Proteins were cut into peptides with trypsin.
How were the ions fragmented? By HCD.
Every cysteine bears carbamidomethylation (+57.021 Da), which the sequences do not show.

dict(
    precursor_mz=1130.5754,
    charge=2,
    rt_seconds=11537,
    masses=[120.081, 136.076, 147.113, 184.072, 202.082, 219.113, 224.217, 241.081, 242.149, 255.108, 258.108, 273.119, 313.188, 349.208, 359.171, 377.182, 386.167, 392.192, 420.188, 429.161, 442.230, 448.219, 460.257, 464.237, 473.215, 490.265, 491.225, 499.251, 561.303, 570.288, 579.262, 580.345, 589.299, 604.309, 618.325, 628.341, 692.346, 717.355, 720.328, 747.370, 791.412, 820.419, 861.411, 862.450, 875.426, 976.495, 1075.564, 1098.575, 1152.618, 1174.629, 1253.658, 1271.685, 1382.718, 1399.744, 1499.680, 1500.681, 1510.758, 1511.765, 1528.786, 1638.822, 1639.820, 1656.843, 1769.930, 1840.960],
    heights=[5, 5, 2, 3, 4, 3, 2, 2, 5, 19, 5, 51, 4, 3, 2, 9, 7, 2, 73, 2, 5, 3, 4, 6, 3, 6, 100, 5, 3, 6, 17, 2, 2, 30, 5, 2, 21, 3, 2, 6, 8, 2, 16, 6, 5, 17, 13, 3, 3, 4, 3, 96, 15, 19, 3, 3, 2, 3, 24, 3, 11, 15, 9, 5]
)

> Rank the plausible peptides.
[+43.0058]-ASAFALQEQPVVNAVIDDTTK (near certain)

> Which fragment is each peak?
{"147.113": "y1", "349.208": "y3", "464.237": "y4", "579.262": "y5", "692.346": "y6", "791.412": "y7", "862.450": "y8", "976.495": "y9", "1075.564": "y10", "1174.629": "y11", "1271.685": "y12", "1399.744": "y13", "1528.786": "y14", "1656.843": "y15", "1769.930": "y16", "1840.960": "y17", "202.082": "b2", "273.119": "b3", "420.188": "b4", "491.225": "b5", "604.309": "b6", "861.411": "b8", "1382.718": "y13-NH3", "1511.765": "y14-NH3", "1638.822": "y15-H2O", "1639.820": "y15-NH3", "820.419": "y15-NH3 2+", "184.072": "b2-H2O", "255.108": "b3-H2O", "473.215": "b5-H2O", "392.192": "a4", "219.113": "int(AF)", "242.149": "int(LQ)", "258.108": "int(QE)", "313.188": "int(ALQ)", "377.182": "int(SAFA)", "386.167": "int(QEQ)", "442.230": "int(ALQE)", "460.257": "int(FALQ)", "499.251": "int(LQEQ)", "580.345": "int(PVVNAV)", "120.081": "imm F"}